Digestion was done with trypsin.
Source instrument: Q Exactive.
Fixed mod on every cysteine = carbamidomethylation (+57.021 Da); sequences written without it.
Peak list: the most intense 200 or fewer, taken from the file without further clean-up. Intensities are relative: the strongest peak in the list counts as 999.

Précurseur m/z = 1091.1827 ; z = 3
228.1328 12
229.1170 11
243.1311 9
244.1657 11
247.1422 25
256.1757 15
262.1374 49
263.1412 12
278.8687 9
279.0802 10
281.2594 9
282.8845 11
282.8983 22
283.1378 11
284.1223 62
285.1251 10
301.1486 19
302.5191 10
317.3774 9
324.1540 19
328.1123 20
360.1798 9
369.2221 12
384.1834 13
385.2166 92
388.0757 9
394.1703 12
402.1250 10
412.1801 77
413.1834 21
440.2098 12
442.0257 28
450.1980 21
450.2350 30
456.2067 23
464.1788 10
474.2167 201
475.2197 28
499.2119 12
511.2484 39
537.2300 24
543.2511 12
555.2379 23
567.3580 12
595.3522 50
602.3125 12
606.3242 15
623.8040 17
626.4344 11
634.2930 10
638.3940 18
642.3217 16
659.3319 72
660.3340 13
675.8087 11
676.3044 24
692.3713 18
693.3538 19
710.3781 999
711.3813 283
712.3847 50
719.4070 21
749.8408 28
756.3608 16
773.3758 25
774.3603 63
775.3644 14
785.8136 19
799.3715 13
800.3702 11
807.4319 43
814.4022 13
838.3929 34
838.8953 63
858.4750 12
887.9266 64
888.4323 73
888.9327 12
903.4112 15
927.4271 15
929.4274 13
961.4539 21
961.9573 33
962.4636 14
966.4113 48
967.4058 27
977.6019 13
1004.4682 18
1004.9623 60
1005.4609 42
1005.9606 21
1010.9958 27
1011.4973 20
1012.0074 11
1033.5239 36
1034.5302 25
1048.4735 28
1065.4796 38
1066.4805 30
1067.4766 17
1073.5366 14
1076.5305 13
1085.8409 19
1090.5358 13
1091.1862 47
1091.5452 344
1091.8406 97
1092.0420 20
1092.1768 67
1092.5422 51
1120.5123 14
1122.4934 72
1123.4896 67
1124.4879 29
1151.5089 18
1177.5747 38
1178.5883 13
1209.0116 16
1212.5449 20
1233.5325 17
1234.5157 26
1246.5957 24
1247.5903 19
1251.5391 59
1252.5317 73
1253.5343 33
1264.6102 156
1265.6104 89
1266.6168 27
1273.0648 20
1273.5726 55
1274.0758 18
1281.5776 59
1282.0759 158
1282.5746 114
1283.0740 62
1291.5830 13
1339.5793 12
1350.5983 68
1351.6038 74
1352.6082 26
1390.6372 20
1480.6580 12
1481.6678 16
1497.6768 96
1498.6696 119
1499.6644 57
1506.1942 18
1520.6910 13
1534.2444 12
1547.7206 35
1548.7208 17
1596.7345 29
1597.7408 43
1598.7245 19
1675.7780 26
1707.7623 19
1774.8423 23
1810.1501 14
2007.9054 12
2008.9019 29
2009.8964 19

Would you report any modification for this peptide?
Nope.

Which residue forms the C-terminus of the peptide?
K = lysine.

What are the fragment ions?
262.1374,y2
474.2167,y4
602.3125,y5
659.3319,y6
773.3758,y7
1065.4796,y9
1122.4934,y10
1251.5391,y11
1350.5983,y12
675.8087,y12^2
1497.6768,y13
1596.7345,y14
927.4271,y16^2
2007.9054,y18
1004.4682,y18^2
1281.5776,y24^2
256.1757,b2
385.2166,b3
595.3522,b5
710.3781,b6
807.4319,b7
1033.5239,b9
1177.5747,b11
1264.6102,b12
1547.7206,b15
774.3603,b15^2
1675.7780,b16
838.3929,b16^2
1774.8423,b17
887.9266,b17^2
961.4539,b18^2
1010.9958,b19^2
456.2067,y4-18
1233.5325,y11-18
1234.5157,y11-17
1480.6580,y13-17
1707.7623,y15-17
1273.0648,y24-17^2
692.3713,b6-18
693.3538,b6-17
1246.5957,b12-18
623.8040,b12-18^2
1390.6372,b26-18^2
567.3580,a5
228.1328,int QV
229.1170,int VE
247.1422,int VF
284.1223,int PEG
324.1540,int PPE
328.1123,int PDD
412.1801,int PGEQ
511.2484,int PGEQV
555.2379,int PPEGSS
263.1412,y2 13C
285.1251,int PEG 13C
413.1834,int PGEQ 13C
475.2197,y4 13C
660.3340,y6 13C
711.3813,b6 13C
712.3847,b6 13C2
838.8953,b16^2 13C
888.4323,b17^2 13C
888.9327,b17^2 13C2
961.9573,b18^2 13C
962.4636,b18^2 13C2
1011.4973,b19^2 13C
1012.0074,b19^2 13C2
1034.5302,b9 13C
1066.4805,y9 13C
1067.4766,y9 13C2
1123.4896,y10 13C
1124.4879,y10 13C2
1178.5883,b11 13C
1247.5903,b12-18 13C
1252.5317,y11 13C
1253.5343,y11 13C2
1265.6104,b12 13C
1266.6168,b12 13C2
1273.5726,y24-17^2 13C
1274.0758,y24-17^2 13C2
1282.0759,y24^2 13C
1282.5746,y24^2 13C2
1283.0740,y24^2 13C3
1351.6038,y12 13C
1352.6082,y12 13C2
1481.6678,y13-17 13C
1498.6696,y13 13C
1499.6644,y13 13C2
1548.7208,b15 13C
1597.7408,y14 13C
2008.9019,y18 13C
2009.8964,y18 13C2

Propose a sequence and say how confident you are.
RVEPLDPPEGSSPGEQVFVEGYENGKPDDK (high)